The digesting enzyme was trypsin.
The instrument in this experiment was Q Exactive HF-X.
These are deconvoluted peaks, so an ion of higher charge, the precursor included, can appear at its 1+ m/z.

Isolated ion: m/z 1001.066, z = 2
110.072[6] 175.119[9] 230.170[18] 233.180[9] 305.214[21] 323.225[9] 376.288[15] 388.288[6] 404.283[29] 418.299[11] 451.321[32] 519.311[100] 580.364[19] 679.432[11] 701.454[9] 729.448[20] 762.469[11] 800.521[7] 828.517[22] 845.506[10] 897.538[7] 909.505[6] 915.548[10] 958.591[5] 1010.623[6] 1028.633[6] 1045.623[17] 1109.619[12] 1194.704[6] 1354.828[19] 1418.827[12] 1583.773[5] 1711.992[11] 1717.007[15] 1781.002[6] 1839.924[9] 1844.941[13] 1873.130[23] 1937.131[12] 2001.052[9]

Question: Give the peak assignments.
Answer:
mz,ion
451.321,y1
580.364,y2
679.432,y3
404.283,b1
519.311,b2
729.448,b4
828.517,b5
915.548,b6
1028.633,b7
762.469,y4-CH4SO
909.505,y5-CH4SO
1109.619,y7-CH4SO
1418.827,y10-CH4SO
897.538,b6-H2O
1010.623,b7-H2O
376.288,a1
701.454,a4
800.521,a5
305.214,whole tag

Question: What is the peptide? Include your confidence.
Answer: (+304.21)-VDPLVSLM(+15.99)M(+15.99)VEK(+304.21)
Posterior probability: 99%

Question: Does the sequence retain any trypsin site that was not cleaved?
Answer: Zero missed sites.

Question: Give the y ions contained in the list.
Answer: y1, y2 and y3.

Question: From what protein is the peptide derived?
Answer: 26S proteasome regulatory subunit 8 (PSMC5, P62195), residues 131 to 142.

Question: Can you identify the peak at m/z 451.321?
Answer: Assignment for m/z 451.321: y1, i.e. the last residue (K), charge 1+.